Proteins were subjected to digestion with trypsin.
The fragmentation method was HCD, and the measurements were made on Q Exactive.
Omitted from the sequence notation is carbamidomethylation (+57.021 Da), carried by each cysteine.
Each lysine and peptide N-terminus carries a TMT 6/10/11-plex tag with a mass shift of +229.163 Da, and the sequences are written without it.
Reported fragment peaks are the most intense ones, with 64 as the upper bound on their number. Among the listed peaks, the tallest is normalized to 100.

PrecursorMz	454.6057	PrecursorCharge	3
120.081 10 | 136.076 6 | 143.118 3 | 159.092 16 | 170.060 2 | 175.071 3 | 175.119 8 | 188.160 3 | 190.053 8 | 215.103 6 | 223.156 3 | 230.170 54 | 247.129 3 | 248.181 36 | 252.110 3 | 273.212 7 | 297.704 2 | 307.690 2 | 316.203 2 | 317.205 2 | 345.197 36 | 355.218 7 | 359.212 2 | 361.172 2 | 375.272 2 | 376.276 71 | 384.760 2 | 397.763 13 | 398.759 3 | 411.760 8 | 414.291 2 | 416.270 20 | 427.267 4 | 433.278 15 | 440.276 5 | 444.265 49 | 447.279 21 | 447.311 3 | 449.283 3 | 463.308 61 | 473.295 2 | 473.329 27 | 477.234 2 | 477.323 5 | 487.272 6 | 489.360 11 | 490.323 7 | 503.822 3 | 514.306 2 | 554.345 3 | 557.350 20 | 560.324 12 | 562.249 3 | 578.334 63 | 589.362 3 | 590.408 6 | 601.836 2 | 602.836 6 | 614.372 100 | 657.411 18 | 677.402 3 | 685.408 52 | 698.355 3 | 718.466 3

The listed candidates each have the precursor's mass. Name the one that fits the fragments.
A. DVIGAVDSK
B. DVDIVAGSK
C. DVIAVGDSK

The answer is A. The counts of b and y ions that match are 9 for A, 4 for B and 6 for C.

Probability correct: 99%
Peak identities: 215.103: internal VD, 230.170: whole tag, 317.205: a1, 345.197: b1, 376.276: y1, 416.270: a2, 444.265: b2, 463.308: y2, 557.350: b3, 560.324: y3-H2O, 578.334: y3, 614.372: b4, 657.411: a5, 677.402: y4, 685.408: b5